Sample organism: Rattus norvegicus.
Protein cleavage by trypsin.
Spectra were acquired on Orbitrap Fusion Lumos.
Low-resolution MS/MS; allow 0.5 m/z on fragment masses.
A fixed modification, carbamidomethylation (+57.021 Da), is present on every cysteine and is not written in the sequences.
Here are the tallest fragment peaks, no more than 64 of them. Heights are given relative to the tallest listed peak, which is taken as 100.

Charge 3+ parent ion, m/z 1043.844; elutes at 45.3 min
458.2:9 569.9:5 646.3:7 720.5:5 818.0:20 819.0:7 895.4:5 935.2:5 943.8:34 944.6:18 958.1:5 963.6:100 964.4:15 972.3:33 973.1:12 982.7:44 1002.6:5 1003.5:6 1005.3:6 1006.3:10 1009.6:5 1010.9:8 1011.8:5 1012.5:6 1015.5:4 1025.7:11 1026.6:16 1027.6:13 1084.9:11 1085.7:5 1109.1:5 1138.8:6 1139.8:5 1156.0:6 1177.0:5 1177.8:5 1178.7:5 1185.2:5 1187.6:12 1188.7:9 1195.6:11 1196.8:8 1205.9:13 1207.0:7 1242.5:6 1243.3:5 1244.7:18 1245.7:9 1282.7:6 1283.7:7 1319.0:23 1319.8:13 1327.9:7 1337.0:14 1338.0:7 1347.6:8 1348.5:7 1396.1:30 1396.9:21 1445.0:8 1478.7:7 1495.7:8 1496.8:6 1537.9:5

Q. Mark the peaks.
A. 458.2: y4, 646.3: y6 +GM, 1138.8: y11, 569.9: y11(2+), 1195.6: y12 +G, 1282.7: y13 +S, 1537.9: y16 +PGT, 818.0: y17(2+) +P, 943.8: y20(2+) +PPG, 972.3: y21(2+) +G, 1205.9: y27(2+), 1319.0: y29(2+) +PE, 1396.1: y31(2+) +PG, 1187.6: b15, 1244.7: b16 +G, 1495.7: b19 +PPG, 1337.0: b32(2+), 1002.6: b13-NH3, 1084.9: y24(2+) or b27-H2O(2+), 1139.8: y11 M+1, 1188.7: b15 M+1, 1245.7: b16 M+1, 1496.8: b19 M+1

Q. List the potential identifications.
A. GGAGPPGPEGGKGPAGPPGPPGTSGPPGLQGMPGER (0.99)

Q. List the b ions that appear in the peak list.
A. b15, b16, b19 and b32.